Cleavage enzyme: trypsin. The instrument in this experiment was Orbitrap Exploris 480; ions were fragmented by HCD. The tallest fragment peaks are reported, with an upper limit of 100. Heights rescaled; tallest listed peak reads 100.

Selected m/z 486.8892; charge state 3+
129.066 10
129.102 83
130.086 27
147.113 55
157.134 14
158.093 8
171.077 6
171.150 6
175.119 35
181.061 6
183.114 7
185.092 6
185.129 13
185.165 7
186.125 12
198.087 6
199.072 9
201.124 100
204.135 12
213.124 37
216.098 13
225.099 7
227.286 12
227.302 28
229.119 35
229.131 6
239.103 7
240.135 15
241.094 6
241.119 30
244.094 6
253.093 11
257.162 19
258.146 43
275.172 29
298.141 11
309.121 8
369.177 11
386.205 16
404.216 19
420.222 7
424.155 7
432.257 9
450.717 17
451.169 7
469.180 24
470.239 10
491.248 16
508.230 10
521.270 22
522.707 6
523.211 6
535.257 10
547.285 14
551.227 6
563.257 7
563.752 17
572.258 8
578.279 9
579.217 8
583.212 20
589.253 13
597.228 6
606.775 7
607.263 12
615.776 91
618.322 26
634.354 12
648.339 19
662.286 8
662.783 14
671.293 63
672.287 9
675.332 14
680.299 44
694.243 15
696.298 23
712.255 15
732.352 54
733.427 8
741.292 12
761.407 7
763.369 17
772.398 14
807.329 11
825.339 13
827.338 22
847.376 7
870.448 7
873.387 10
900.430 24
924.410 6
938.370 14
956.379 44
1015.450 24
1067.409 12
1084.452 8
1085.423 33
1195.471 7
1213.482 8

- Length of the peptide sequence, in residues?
  Residues: 12.

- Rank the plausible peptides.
  #1 VESQDHDLMEQK	99%

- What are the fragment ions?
  129.102 -> y1-H2O, 130.086 -> y1-NH3, 147.113 -> y1, 198.087 -> internal SQ-H2O, 201.124 -> a2, 216.098 -> internal SQ, 225.099 -> internal DH-CO, 229.119 -> b2, 244.094 -> internal QD, 253.093 -> internal DH, 257.162 -> y2-H2O, 258.146 -> y2-NH3, 275.172 -> y2, 298.141 -> b3-H2O, 386.205 -> y3-H2O, 404.216 -> y3, 450.717 -> y7^2+, 508.230 -> y8^2+, 535.257 -> y4, 563.257 -> y9-H2O^2+, 563.752 -> y9-NH3^2+, 572.258 -> y9^2+, 606.775 -> y10-H2O^2+, 607.263 -> y10-NH3^2+, 615.776 -> y10^2+, 648.339 -> y5, 671.293 -> y11-H2O^2+, 680.299 -> y11^2+, 696.298 -> b6, 763.369 -> y6, 900.430 -> y7, 924.410 -> b8, 1015.450 -> y8